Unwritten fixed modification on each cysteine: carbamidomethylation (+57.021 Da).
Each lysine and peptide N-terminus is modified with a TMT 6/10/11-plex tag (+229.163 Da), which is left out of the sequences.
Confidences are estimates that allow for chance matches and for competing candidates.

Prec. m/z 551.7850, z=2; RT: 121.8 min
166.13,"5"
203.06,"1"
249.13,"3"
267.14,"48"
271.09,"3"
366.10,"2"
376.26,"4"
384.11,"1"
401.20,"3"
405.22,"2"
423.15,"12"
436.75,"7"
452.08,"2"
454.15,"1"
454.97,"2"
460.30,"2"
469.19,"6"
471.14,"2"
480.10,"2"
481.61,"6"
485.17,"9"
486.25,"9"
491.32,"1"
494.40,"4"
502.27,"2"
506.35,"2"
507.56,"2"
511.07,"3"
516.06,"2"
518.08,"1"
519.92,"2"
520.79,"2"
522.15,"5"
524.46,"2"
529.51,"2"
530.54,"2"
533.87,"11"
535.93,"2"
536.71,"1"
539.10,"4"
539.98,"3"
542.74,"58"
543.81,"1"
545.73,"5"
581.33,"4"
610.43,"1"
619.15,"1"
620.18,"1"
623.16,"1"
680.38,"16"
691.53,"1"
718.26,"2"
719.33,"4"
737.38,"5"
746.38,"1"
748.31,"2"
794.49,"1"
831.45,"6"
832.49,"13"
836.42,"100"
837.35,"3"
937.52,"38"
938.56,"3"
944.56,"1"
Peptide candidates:
1. SYTVGVTM[+15.9949] (99%)
Modified residues: oxidation on M8
Chemical formula: C45[13C]4H80N9[15N]O16S
Monoisotopic mass: 1101.5579 Da
Error: -2.2 ppm
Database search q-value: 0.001
From protein: Serpin H1 (Serpinh1, P29457)
Protein positions: 228-235
Taxon: Rattus norvegicus
Measured neutral mass: 1101.555 Da
Peak identities:
166.13 y1
267.14 y2
366.10 y3
423.15 y4
581.33 b3
680.38 b4
737.38 b5
836.42 b6
937.52 b7
249.13 y2-18
719.33 b5-18
542.74 p-18(2+)
837.35 b6 isotope
938.56 b7 isotope

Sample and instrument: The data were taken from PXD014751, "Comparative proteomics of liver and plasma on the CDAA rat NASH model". Taxon: Rattus norvegicus. Experimental condition: strain: Han Wistar (RjHan:WI); time: 12 weeks on diet; diet: CDAA and CSAA animals mixed in one TMT plex. enzyme=trypsin. For these measurements the instrument was Orbitrap Fusion Lumos and fragmentation was done by CID. MS2 resolution: low (0.5 m/z tolerance).